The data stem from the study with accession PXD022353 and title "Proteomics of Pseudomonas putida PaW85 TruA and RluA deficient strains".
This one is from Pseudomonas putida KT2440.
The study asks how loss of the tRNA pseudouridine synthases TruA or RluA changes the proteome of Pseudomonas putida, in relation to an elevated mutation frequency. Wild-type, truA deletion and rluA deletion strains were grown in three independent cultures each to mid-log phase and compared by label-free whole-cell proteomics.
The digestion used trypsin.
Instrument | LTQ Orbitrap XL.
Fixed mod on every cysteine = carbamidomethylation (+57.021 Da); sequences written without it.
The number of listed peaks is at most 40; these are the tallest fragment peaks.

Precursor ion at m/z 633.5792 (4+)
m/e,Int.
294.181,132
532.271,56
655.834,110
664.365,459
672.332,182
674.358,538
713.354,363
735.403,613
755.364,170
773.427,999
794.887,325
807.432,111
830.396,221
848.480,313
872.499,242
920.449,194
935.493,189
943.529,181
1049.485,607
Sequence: GFIRAEVVAYDDFIQFKGEAGAK
Certainty: 90%
Chemical formula: C117H175N29O34
Cleavages seen: 9 of 22
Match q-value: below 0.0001
Organism: Pseudomonas putida
Precursor neutral mass: 2530.288 Da
Peaks accounted for: y6 (532.271), y8 (807.432), y9 (935.493), y12++ (655.834), y13++ (713.354), y14++ (794.887), y15++ (830.396), b6 (674.358), b7 (773.427), b8 (872.499), b9 (943.529)